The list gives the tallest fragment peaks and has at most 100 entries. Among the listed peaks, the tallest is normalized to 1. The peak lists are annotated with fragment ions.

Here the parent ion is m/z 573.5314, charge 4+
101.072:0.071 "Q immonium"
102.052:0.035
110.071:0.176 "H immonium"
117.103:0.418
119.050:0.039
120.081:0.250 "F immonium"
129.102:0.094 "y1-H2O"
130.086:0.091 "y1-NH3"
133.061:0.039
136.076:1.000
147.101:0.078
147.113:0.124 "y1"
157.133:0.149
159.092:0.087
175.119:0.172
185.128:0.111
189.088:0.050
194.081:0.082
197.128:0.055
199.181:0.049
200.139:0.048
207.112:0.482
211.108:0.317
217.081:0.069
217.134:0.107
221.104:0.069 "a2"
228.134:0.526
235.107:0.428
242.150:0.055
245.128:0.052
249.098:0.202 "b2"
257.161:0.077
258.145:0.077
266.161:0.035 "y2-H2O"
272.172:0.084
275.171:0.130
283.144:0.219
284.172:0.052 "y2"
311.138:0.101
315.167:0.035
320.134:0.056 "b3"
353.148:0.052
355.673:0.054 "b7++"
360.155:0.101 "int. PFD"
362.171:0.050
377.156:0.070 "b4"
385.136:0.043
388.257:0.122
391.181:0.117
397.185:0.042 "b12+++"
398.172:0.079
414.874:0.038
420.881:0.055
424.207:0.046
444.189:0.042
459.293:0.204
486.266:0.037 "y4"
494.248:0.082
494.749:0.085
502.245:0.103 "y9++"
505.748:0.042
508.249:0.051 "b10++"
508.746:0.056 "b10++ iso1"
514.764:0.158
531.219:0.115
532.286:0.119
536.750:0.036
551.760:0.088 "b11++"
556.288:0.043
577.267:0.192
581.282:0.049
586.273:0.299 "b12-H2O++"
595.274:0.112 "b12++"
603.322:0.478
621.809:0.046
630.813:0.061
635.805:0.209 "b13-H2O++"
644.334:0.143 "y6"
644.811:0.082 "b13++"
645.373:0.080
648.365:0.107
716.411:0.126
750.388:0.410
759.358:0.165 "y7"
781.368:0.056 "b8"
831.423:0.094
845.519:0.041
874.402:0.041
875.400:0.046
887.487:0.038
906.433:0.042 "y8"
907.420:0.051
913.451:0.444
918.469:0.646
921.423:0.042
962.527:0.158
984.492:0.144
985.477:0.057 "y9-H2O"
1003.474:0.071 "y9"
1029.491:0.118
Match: [Gln->pyro-Glu]-QHAGPVHAPHSSVPFDGTTTHK
P(correct): 99%
Chemical formula: C101H147N31O31 | Precursor mass error: +3.7 ppm | Explained intensity: 23% | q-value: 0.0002 | Measured neutral mass: 2290.096 Da
Another precursor seems to contribute: YAYFANTAAR (2+, m/z 574.28): y1 at 175.119 | b2 at 235.107 | b3 at 398.172 | y5 at 532.286 | y6 at 603.322 | y7 at 750.388 | y8 at 913.451 | y9 at 984.492

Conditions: The origin of the sample is Chlamydomonas reinhardtii. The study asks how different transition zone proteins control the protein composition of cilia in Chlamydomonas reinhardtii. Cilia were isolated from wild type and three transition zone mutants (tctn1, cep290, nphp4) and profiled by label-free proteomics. Recorded for this sample: strain: 21gr (CC-1690, mt+); genotype: wild type; material: cilia. Protease for the digest: trypsin. Note that the data were acquired on Q Exactive HF with HCD fragmentation.